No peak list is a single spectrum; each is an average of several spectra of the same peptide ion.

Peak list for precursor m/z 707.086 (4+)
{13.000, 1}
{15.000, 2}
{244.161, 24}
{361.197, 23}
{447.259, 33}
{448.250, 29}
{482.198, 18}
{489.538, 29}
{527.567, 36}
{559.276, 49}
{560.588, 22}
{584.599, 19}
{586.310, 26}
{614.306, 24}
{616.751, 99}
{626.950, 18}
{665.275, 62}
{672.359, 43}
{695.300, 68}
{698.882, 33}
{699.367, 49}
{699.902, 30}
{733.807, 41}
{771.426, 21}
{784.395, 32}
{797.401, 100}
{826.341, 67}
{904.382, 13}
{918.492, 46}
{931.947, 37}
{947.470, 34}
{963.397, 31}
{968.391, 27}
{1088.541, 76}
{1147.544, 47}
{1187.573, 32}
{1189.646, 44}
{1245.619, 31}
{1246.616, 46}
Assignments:
  244.16 y2+
  361.20 b3-H2O+
  447.26 int PHLV
  448.25 y4+
  482.20 b9++
  489.54 b14+++
  616.75 b12++
  626.95 b18+++
  665.28 b13++
  695.30 b7+
  733.81 b14++
  784.40 y7+
  797.40 y14++
  826.34 b8+
  931.95 y17++
  947.47 y8+
  963.40 b9+
  1147.54 y10+
  1246.62 y11+
Candidate: HQLGSGDMHPGDPHLVAEYAQHGFPK - highly likely, 90%
Mods: none; Matched intensity: 57%; Bonds covered: 12 of 25

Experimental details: Species: Zea mays. Note that fragmentation was by CID.